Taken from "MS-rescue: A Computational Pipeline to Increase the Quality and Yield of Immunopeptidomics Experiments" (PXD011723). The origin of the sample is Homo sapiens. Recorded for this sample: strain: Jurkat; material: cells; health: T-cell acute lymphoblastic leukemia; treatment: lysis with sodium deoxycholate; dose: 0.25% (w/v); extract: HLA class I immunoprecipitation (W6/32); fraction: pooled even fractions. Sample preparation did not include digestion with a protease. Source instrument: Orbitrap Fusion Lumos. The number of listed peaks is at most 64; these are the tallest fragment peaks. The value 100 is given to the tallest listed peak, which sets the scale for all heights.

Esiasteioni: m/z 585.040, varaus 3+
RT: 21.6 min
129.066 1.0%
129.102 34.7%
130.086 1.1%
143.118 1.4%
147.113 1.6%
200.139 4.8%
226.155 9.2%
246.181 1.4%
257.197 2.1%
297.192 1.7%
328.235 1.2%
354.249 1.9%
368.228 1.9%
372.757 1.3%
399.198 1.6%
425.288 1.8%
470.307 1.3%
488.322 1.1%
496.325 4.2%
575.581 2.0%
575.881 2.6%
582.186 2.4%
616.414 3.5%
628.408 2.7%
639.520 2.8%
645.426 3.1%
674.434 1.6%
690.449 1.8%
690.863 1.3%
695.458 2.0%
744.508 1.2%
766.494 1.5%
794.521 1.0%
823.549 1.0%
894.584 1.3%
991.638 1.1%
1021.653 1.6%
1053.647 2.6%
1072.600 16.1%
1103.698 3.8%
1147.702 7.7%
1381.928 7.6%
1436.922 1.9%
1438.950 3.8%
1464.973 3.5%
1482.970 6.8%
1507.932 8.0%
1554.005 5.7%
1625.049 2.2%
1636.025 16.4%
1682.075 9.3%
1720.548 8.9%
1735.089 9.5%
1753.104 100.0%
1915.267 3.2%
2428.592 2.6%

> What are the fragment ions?
246.181 y2+ +KV, 1381.928 y12+, 1482.970 y13+ +T, 1554.005 y14+ +A, 1625.049 y15+ +A, 1682.075 y16+ +G, 129.066 b2+ +AG, 1053.647 b11+, 1507.932 b15+, 1636.025 b16+ +K, 1464.973 y13-H2O+, 1753.104 prec+

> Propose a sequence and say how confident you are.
{"AGAATPKKSIKKTPKKV": "confident"}

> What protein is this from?
Histone H1.3 (H1-3, P16402), residues 143 to 159.